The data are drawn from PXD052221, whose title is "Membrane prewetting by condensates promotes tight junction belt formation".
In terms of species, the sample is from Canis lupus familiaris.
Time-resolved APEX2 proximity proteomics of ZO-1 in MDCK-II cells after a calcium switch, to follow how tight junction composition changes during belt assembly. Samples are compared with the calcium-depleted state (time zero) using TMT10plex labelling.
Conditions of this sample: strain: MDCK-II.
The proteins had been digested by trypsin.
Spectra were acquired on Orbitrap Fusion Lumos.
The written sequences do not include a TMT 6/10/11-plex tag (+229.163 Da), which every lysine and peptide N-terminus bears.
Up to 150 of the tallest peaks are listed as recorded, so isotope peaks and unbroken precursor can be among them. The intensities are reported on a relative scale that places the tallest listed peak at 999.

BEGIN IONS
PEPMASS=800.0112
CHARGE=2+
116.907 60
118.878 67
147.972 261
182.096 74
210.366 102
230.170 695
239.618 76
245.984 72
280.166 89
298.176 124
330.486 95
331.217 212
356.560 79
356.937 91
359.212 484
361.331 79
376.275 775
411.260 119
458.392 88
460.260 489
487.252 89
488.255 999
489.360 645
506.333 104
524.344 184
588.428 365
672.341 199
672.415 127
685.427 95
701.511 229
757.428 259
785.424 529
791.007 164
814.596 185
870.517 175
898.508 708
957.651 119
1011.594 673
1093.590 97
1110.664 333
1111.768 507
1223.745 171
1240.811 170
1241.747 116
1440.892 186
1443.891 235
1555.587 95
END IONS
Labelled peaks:
* 376.28 = y1
* 489.36 = y2
* 588.43 = y3
* 701.51 = y4
* 814.60 = y5
* 1111.77 = y8
* 1240.81 = y9
* 359.21 = b1
* 488.26 = b2
* 672.34 = b4
* 785.42 = b5
* 898.51 = b6
* 1011.59 = b7
* 1110.66 = b8
* 1223.75 = b9
* 331.22 = a1
* 460.26 = a2
* 757.43 = a5
* 870.52 = a6
* 791.01 = precursor-H2O(2+)
* 280.17 = internal PSL-H2O
* 298.18 = internal PSL
* 411.26 = internal PSLL
* 524.34 = internal PSLLL
* 230.17 = tag ion
Top candidate: EEPSLLLVLK
How sure: almost certain, 99%
Modified residues: only the fixed ones
Mass error: +1.1 ppm
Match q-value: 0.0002
Species: Canis lupus
Observed mass: 1598.008 Da
Order taken from the database: P3-S4